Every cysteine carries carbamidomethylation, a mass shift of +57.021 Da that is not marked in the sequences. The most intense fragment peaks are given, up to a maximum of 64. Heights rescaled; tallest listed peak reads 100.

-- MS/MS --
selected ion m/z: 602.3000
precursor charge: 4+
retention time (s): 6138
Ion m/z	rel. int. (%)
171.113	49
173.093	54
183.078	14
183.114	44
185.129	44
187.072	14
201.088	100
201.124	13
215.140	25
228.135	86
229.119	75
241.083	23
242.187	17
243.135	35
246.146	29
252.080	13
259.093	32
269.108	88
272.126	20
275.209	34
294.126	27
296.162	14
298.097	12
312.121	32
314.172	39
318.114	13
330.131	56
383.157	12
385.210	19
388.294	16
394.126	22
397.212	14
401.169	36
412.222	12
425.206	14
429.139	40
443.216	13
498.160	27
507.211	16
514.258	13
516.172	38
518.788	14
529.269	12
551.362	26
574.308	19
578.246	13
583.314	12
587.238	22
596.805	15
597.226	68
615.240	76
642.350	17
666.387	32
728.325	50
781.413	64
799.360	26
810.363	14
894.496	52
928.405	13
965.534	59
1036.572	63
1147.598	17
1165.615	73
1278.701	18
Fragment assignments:
y2	275.209
y3	388.294
y4	551.362
y5	666.387
y6	781.413
y7	894.496
y8	965.534
y9	1036.572
y9(2+)	518.788
y10	1165.615
y10(2+)	583.314
y11	1278.701
b2	269.108
b3	429.139
b4	516.172
b5	615.240
b6	728.325
b7	799.360
b8	928.405
y10-H2O	1147.598
y10-H2O(2+)	574.308
b4-H2O	498.160
b5-H2O	597.226
int AE-CO	173.093
int AE-H2O	183.078
int LA	185.129
int AE	201.088
int ID-CO	201.124
int IE-CO	215.140
int ID	229.119
int EE-H2O	241.083
int LK	242.187
int IE	243.135
int EE	259.093
int EAA	272.126
int LAE-H2O	296.162
int HC	298.097
int AEE-H2O	312.121
int LAE	314.172
int AEE	330.131
int AIEA	385.210
int DDY	394.126
int AEEA	401.169
int LAEE	443.216
int IDDY	507.211
Match: MHCSVLAEEAIEAAIDDYLKK, probability 99%
Chemical formula: C104H168N26O35S2
Calculated mass: 2405.1607 Da
Explained intensity: 79%
Bond coverage: 17 of 20
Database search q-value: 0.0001
Measured neutral mass: 2405.171 Da
Residues whose order the peaks leave open: M1-H2, E9-A10

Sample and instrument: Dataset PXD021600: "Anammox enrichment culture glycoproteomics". Species in the dataset: Candidatus Kuenenia stuttgartensis and Candidatus Brocadia sapporoensis. Protein digestion was performed with trypsin. Note that the data were acquired on Q Exactive with HCD fragmentation.